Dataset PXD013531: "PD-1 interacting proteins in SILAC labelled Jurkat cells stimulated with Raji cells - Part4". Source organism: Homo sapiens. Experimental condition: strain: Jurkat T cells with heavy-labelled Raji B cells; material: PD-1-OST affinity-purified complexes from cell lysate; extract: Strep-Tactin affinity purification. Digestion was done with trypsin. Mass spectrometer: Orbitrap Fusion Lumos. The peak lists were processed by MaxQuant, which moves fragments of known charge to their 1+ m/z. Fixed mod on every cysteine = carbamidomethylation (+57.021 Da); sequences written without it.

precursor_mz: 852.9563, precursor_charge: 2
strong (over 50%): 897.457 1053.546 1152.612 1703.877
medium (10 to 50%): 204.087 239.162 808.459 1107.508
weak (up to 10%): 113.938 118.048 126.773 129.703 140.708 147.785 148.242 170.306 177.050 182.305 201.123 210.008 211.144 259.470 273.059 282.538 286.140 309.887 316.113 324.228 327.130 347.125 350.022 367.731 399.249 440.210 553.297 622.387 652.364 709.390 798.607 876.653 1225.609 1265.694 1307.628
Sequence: NDPLLVGVPASENPFK[Label:13C(6)15N(2)]
Certainty: 90%
Modifications: a heavy SILAC label on K16; Molecular formula: C71[13C]6H121N17[15N]2O24; Theoretical neutral mass: 1703.8974 Da; Organism: Homo sapiens; Observed mass: 1703.898 Da
Explained peaks:
mz,ion
399.249,y3
897.457,y8
1053.546,y10
1152.612,y11
1265.694,y12
327.130,b3
440.210,b4
553.297,b5
652.364,b6
709.390,b7
808.459,b8
211.144,internal PL
324.228,internal PLL